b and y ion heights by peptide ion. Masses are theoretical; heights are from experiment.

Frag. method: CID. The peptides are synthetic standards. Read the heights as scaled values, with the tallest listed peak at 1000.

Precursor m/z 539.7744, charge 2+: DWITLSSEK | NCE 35
{276.155, 8} y2
{282.155, 1} y5 2+
{302.114, 571} b2
{363.187, 93} y3
{389.221, 10} y7 2+
{415.198, 260} b3
{450.219, 167} y4
{482.261, 33} y8 2+
{516.245, 86} b4
{563.304, 137} y5
{629.329, 54} b5
{664.351, 756} y6
{716.361, 60} b6
{777.435, 1000} y7
{803.393, 4} b7
{932.436, 22} b8

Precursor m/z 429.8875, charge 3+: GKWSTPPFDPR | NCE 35
{136.589, 4} y2 2+
{175.119, 22} y1
{186.124, 31} b2
{194.103, 2} y3 2+
{230.121, 1} b4 2+
{267.637, 1} y4 2+
{272.172, 749} y2
{280.645, 27} b5 2+
{316.164, 59} y5 2+
{329.171, 342} b6 2+
{364.690, 1000} y6 2+
{372.203, 15} b3
{377.698, 127} b7 2+
{387.199, 58} y3
{415.214, 654} y7 2+
{451.232, 46} b8 2+
{459.235, 59} b4
{508.745, 255} b9 2+
{534.267, 136} y4
{551.769, 92} y9 2+
{557.272, 9} b10 2+
{560.283, 505} b5
{615.817, 9} y10 2+
{631.320, 448} y5
{657.336, 23} b6
{728.373, 32} y6
{754.388, 1} b7
{829.420, 2} y7
{901.457, 2} b8

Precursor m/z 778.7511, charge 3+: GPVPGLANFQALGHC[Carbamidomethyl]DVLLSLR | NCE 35
{244.663, 1} y4 2+
{254.150, 22} b3
{288.203, 1} y2
{301.205, 1} y5 2+
{351.203, 2} b4
{375.235, 5} y3
{408.224, 3} b5
{408.253, 3} y7 2+
{488.268, 4} y8 2+
{488.319, 4} y4
{521.308, 11} b6
{556.798, 9} y9 2+
{585.308, 11} y10 2+
{592.345, 7} b7
{601.403, 6} y5
{641.850, 6} y11 2+
{677.369, 7} y12 2+
{680.362, 4} b14 2+
{700.472, 6} y6
{706.388, 3} b8
{741.398, 7} y13 2+
{760.377, 8} b15 2+
{814.932, 12} y14 2+
{815.499, 12} y7
{867.425, 3} b17 2+
{871.954, 38} y15 2+
{907.473, 71} y16 2+
{964.015, 20} y17 2+
{975.529, 11} y8
{980.509, 2} b19 2+
{981.515, 1} b10
{992.525, 53} y18 2+
{1024.025, 1} b20 2+
{1041.052, 1000} y19 2+
{1052.552, 2} b11
{1090.586, 39} y20 2+
{1112.588, 5} y9
{1165.636, 2} b12
{1169.609, 2} y10
{1222.658, 1} b13
{1282.694, 1} y11
{1353.731, 1} y12
{1481.789, 1} y13
{1628.858, 1} y14
{1813.938, 1} y16